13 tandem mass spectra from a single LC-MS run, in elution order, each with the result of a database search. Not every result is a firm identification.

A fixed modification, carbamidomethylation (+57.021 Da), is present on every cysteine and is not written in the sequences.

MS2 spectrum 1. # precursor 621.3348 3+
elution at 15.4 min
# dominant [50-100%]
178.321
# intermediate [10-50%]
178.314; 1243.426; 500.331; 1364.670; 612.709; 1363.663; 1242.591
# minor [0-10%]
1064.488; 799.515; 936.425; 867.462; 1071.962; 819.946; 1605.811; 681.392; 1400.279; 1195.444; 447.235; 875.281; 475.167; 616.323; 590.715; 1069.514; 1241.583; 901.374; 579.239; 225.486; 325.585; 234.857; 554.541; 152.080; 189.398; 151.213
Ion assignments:
* 500.331 = z4
* 799.515 = z7
* 936.425 = c9
* 1064.488 = c10
* 1242.591 = b12-NH3
* 1363.663 = c13
* 1364.670 = c13+i
Candidates: {"AHQHEASTGQLVSQLKK": "uncertain, 60%"}

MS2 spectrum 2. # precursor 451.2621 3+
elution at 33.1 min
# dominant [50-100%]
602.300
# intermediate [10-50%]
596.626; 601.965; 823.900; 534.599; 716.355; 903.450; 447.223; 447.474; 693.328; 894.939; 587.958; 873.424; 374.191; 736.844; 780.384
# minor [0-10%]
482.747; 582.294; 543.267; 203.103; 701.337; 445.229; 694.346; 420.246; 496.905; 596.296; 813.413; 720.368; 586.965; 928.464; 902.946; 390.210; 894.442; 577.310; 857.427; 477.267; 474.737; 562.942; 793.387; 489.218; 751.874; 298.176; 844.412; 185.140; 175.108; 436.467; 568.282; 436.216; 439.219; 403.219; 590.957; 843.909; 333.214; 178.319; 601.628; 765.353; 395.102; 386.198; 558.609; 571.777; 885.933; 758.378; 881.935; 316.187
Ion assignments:
* 316.187 = y5^2
Candidates: {"INDKHIETILR": "uncertain, 60%"}

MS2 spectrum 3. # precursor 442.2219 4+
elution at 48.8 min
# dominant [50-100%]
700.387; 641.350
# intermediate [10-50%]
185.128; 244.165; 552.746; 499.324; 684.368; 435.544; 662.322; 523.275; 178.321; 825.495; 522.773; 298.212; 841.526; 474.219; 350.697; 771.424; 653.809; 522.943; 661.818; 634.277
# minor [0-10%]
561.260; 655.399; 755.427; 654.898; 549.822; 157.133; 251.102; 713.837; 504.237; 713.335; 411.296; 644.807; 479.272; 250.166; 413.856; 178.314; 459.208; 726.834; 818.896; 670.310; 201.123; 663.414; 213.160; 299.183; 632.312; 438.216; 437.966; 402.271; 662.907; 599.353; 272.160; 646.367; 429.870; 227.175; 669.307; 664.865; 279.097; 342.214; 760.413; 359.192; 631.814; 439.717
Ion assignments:
* 201.123 = y2-NH3
* 250.166 = y5^2
* 342.214 = c4
* 402.271 = y4
* 435.544 = y11^3
* 437.966 = prec-NH3^4
* 438.216 = prec-NH3^4+i
* 439.717 = c8^2
* 479.272 = c5
* 499.324 = y5
* 504.237 = c9^2
* 552.746 = b10^2
* 561.260 = c10^2
* 634.277 = b11^2
* 644.807 = z11^2
* 646.367 = z6
* 713.335 = z12^2
* 713.837 = z12^2+i
* 726.834 = c13^2
* 760.413 = z7
* 818.896 = c15^2
Candidates: {"LPGGHHFDENYPALAK": "secure, 99%"}
Modified residues: none
Molecular formula: C81H116N22O23
Theoretical neutral mass: 1764.8584 Da

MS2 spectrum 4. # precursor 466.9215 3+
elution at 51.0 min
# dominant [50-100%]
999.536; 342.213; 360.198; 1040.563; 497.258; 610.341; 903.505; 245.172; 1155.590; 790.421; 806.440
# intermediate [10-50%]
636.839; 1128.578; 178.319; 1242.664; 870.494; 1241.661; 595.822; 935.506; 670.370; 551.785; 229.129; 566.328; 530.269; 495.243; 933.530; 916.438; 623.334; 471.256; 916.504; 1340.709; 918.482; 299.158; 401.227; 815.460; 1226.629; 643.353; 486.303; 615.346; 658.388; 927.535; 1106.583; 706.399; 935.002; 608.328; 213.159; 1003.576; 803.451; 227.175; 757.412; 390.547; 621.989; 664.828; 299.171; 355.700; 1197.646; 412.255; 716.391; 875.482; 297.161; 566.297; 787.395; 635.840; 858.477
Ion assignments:
* 245.172 = c2
* 297.161 = b5^2
* 360.198 = c3
* 401.227 = z3
* 497.258 = c4
* 530.269 = z4
* 610.341 = c5
* 643.353 = z5
* 757.412 = c6
* 790.421 = z6
* 806.440 = y6
* 870.494 = c7
* 903.505 = z7
* 999.536 = c8
* 1040.563 = z8
* 1128.578 = c9
* 1155.590 = z9
* 1226.629 = z10
* 1241.661 = c10
* 1242.664 = c10+i
Candidates: {"RADHIFIEELR": "secure, 99%"}
Modified residues: none
Molecular formula: C62H99N19O18
Theoretical neutral mass: 1397.7415 Da

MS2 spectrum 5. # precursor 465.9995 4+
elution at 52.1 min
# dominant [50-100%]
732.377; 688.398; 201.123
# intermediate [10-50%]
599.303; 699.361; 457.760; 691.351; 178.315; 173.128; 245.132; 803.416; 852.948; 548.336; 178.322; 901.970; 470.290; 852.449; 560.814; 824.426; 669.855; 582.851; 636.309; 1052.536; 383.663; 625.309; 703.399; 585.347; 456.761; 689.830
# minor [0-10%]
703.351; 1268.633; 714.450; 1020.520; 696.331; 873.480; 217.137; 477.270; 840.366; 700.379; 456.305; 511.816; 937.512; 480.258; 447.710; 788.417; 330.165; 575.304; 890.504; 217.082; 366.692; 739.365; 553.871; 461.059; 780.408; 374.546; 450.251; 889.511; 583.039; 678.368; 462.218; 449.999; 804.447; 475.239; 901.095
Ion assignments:
* 383.663 = b6^2
* 449.999 = prec-CH4SO^4
* 450.251 = prec-CH4SO^4+i
* 470.290 = y8^2
* 511.816 = z9^2
* 548.336 = y10^2
* 625.309 = c11^2
* 636.309 = c5
* 678.368 = z12^2
* 689.830 = c12^2
* 739.365 = c13^2
* 780.408 = z14^2
* 788.417 = y14^2
* 840.366 = c7
* 852.449 = c15^2
* 852.948 = y15^2
Candidates: {"REGFEM[Oxidation]GVGRPEVIIR": "secure, 99%"}
Modified residues: oxidation on M6
Molecular formula: C80H133N25O24S
Theoretical neutral mass: 1859.9676 Da

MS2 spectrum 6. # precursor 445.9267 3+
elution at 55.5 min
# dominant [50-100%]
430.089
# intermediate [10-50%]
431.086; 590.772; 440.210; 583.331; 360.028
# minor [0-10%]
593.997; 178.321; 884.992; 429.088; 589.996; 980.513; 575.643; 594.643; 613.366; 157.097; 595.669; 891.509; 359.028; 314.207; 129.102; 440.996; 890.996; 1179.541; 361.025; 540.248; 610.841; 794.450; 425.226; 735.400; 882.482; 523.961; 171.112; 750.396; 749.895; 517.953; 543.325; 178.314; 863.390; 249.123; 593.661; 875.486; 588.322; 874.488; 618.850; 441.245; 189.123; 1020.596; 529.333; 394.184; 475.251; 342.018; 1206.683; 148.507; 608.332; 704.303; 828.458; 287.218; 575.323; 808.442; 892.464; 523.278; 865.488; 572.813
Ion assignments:
* 129.102 = y1-H2O
* 171.112 = b2
* 529.333 = c5
* 543.325 = z5
* 575.323 = z10^2
* 583.331 = y10^2
* 610.841 = z11^2
* 618.850 = y11^2
* 794.450 = c7
* 808.442 = z7
* 865.488 = c8
* 980.513 = c9
* 1020.596 = z9
* 1206.683 = c11
Candidates: {"VAELVQHADLIK": "probable, 90%"}
Modified residues: none
Molecular formula: C60H102N16O18
Theoretical neutral mass: 1334.7558 Da

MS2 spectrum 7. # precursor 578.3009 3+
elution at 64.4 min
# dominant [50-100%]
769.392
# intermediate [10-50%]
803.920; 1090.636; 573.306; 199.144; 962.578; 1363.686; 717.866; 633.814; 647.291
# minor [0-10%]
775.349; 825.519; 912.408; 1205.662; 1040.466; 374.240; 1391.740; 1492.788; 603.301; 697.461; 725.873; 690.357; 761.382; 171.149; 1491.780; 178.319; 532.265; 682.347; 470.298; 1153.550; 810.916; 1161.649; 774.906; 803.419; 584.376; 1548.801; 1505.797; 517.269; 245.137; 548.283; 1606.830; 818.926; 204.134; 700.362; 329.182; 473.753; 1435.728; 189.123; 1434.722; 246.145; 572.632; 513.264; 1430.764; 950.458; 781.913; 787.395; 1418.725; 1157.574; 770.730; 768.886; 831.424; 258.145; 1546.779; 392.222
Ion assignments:
* 189.123 = z2+H
* 204.134 = y2
* 682.347 = y7-H2O
* 700.362 = y7
* 787.395 = y8
* 950.458 = y9
* 1418.725 = c13
* 1546.779 = c14
Candidates: {"QTNVQVLYSPGDVQGK": "probable, 90%"}
Modified residues: none
Molecular formula: C75H121N21O26
Theoretical neutral mass: 1731.8792 Da

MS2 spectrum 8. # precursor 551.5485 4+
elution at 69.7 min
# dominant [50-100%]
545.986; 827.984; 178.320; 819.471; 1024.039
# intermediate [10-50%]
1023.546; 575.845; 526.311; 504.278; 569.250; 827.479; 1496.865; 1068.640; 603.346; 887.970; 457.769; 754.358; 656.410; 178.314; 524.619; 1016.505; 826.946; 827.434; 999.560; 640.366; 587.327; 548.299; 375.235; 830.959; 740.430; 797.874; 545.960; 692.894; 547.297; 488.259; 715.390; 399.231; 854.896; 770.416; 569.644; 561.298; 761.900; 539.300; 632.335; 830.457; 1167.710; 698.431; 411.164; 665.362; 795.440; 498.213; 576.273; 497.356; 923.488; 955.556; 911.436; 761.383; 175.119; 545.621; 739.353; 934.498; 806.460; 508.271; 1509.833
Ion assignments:
* 175.119 = y1
* 375.235 = y3
* 488.259 = y9^2
* 524.619 = b14^3
* 547.297 = prec-NH3^4
* 548.299 = b15^3
* 561.298 = y5
* 632.335 = y6
* 665.362 = b12^2
* 761.383 = y7
* 830.457 = c15^2
* 830.959 = c15^2+i
* 887.970 = c16^2
* 923.488 = c17^2
* 934.498 = z18^2
* 1023.546 = c19^2
* 1024.039 = y19^2
* 1509.833 = y14-H2O
Candidates: {"RYEAGVVKDPITIEADATVR": "secure, 99%"}
Modified residues: none
Molecular formula: C96H159N27O32
Theoretical neutral mass: 2202.1644 Da

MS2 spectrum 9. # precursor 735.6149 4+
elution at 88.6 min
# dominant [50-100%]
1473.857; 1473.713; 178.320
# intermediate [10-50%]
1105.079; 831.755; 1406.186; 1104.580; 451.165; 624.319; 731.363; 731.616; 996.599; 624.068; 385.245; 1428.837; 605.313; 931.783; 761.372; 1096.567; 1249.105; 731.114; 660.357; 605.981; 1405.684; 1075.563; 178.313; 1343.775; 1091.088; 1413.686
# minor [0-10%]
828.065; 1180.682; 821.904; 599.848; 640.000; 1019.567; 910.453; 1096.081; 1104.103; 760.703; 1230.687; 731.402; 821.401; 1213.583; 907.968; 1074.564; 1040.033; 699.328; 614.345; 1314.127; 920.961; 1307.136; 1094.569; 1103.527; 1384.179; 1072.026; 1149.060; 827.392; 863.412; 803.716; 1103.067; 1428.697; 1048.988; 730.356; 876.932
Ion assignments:
* 660.357 = y6
* 731.114 = prec-H2O^4
* 731.363 = prec-NH3^4
* 731.402 = y7
* 731.616 = prec-NH3^4+i
* 821.401 = c15^2
* 821.904 = c15^2+i
* 863.412 = b16^2
* 876.932 = z18^2
* 1072.026 = z21^2
* 1074.564 = c9
* 1149.060 = c22^2
* 1213.583 = c23^2
* 1249.105 = c24^2
* 1307.136 = z25^2
* 1405.684 = c27^2
* 1406.186 = c27^2+i
Candidates: {"VNPDQVQYINAHGTSTPTGDLAEAEAIK": "probable, 90%"}
Modified residues: none
Molecular formula: C126H199N35O46
Theoretical neutral mass: 2938.4308 Da

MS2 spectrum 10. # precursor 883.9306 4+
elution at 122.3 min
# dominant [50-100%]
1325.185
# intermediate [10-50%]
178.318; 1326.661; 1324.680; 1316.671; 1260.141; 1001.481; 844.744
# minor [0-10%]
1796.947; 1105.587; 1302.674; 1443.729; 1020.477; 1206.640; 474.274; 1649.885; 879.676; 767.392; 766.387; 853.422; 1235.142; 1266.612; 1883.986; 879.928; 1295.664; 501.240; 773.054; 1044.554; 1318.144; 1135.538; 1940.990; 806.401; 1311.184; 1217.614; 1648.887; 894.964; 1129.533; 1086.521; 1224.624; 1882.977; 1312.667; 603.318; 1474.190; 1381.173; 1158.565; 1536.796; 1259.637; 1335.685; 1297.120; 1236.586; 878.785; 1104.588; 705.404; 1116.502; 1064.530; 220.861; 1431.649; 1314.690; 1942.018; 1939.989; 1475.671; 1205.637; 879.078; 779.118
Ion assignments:
* 474.274 = y4
* 501.240 = y8^2
* 603.318 = y5
* 806.401 = b22^3
* 844.744 = b23^3
* 879.676 = prec-NH3^4
* 879.928 = prec-NH3^4+i
* 1001.481 = y8
* 1020.477 = b27^3
* 1064.530 = c9
* 1116.502 = y9
* 1129.533 = b30^3
* 1158.565 = b21^2
* 1217.614 = c22^2
* 1266.612 = b23^2
* 1381.173 = c25^2
* 1474.190 = c26^2
* 1883.986 = b17
Candidates: {"IIKDVSEM[Oxidation]DKVQPGDVLVSDMTDPDWEPVMK": "probable, 85%"}
Modified residues: oxidation on M8
Molecular formula: C153H246N36O53S3
Theoretical neutral mass: 3531.6823 Da

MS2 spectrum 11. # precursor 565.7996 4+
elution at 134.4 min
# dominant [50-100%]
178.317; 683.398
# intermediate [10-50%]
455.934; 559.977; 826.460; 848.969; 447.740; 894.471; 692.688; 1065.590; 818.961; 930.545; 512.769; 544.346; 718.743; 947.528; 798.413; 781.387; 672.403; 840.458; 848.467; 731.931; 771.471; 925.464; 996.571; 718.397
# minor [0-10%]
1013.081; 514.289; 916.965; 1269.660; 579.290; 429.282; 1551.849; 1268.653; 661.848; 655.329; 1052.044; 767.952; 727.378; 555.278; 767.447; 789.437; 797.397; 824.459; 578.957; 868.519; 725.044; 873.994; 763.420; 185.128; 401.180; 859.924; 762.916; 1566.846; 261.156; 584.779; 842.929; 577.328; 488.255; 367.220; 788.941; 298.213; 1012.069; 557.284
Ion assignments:
* 185.128 = b2
* 298.213 = b3
* 555.278 = y14^3
* 577.328 = z5
* 578.957 = y15^3
* 579.290 = y15^3+i
* 584.779 = y9^2
* 692.688 = y18^3
* 725.044 = z19^3
* 762.916 = c14^2
* 763.420 = c14^2+i
* 842.929 = c15^2
* 859.924 = z15^2
* 996.571 = c10
* 1052.044 = c19^2
Candidates: {"ALLDLAAPDVLFMHCLPAHR": "favoured, 80%", "ALLDIAAPDVLFMHCLPAHR": "outside chance, 10%"}
Probably co-isolated: QLLGDPDSVVQGLLNK (3+), giving y2 261.156, y5 544.346, y6 672.403, y7 771.471, b9 925.464

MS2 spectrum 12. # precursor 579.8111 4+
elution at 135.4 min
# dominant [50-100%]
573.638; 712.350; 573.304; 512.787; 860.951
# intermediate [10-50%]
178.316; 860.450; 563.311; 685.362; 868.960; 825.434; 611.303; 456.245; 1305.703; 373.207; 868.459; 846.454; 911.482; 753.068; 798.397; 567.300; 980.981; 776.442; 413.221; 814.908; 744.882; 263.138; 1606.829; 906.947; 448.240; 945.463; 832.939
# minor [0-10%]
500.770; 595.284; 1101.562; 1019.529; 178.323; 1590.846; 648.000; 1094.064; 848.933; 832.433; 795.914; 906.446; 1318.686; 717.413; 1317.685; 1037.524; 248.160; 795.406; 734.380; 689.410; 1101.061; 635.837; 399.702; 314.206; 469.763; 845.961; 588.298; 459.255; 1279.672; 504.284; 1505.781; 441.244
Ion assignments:
* 263.138 = b2
* 500.770 = z9^2
* 685.362 = y18^3
* 689.410 = z6
* 734.380 = z19^3
* 776.442 = z7
* 814.908 = c14^2
* 848.933 = z15^2
* 906.446 = z16^2
* 906.947 = z16^2+i
* 945.463 = c16^2
* 980.981 = c17^2
* 1019.529 = z18^2
* 1037.524 = c18^2
* 1094.064 = c19^2
* 1101.061 = z19^2
* 1101.562 = z19^2+i
* 1317.685 = c11
* 1318.686 = c11+i
Candidates: {"VYLIDEVHMLSSHSFNALLK": "probable, 90%"}
Modified residues: none
Molecular formula: C106H166N26O30S
Theoretical neutral mass: 2315.1984 Da
Probably co-isolated: ELAQEVGALLTYEATK (3+), giving y2 248.160, y4 448.240, y5 611.303, y6 712.350, b8 798.397, y7 825.434, b9 911.482

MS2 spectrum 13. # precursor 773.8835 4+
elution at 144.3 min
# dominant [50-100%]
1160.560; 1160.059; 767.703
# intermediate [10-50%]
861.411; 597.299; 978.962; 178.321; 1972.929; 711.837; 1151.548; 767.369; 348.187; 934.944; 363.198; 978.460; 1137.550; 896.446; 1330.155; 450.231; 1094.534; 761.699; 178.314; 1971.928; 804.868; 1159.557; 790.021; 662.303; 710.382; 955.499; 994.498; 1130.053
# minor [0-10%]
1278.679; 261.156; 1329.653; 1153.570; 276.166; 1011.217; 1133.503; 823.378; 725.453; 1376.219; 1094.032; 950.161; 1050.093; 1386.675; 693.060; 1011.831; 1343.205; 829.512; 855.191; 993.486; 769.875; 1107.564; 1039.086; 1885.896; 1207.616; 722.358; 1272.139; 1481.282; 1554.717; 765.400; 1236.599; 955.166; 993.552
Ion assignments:
* 725.453 = b7
* 790.021 = y19^3
* 829.512 = c8
* 1207.616 = c21^2
* 1272.139 = c22^2
* 1329.653 = c23^2
* 1330.155 = c23^2+i
* 1386.675 = c24^2
Candidates: {"AVTQLLVSDLQEM[Oxidation]VDNWKPNVEDNYR": "uncertain, 60%"}
Probably co-isolated: DNPIQHLTM[Oxidation]EQVDAIFSSTR (3+), giving y2 276.166, y3 363.198, y4 450.231, y5 597.299, y6 710.382, y8 896.446

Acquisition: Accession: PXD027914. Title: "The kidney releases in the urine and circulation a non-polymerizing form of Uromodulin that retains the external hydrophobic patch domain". Experimental condition: organism: Homo sapiens; method: Orbitrap Fusion Lumos, trypsin digest, EThcD. Proteins were digested with trypsin. Method used for fragmentation: EThcD.